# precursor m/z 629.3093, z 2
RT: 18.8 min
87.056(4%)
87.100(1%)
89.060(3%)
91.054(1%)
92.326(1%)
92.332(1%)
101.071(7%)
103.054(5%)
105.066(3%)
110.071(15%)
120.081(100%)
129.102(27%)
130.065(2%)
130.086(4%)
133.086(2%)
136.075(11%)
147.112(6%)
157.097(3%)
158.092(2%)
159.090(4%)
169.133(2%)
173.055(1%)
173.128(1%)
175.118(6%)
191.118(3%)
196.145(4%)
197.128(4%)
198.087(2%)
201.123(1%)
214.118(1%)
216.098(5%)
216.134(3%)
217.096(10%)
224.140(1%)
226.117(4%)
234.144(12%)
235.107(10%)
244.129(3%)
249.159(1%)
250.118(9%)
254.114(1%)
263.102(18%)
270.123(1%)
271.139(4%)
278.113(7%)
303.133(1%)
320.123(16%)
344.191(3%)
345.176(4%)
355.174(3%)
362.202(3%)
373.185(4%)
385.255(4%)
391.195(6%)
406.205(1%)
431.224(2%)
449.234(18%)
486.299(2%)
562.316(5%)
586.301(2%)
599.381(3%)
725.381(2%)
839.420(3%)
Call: FN[Deamidated]GVNYISQSK - very strong, 98%
Mods: deamidation on N2
Error: +0.3 ppm
Explained intensity: 75%
Backbone bonds with an ion: 9 of 10
Precursor neutral mass: 1256.604 Da
Order taken from the database: F1-N2
Peaks accounted for: 120.081 = immonium F, 129.102 = y1-H2O, 263.102 = b2, 449.234 = y4, 320.123 = b3, 234.144 = y2, 136.075 = immonium Y, 235.107 = a2, 250.118 = int(NY-CO), 278.113 = int(NY), 101.071 = immonium Q, 391.195 = int(NYI), 147.112 = y1, 562.316 = y5, 216.098 = int(SQ), 271.139 = int(GVN), 130.086 = y1-NH3, 87.056 = immonium N, 345.176 = y3-NH3, 344.191 = y3-H2O, 157.097 = int(GV), 839.420 = y7, 216.134 = y2-H2O, 362.202 = y3, 725.381 = y6, 431.224 = y4-H2O, 198.087 = int(SQ-H2O), 214.118 = int(VN), 173.128 = int(IS-CO), 201.123 = int(IS), 173.055 = int(N[Deamidated]G)

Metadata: Digested with trypsin. Dissociation method: HCD.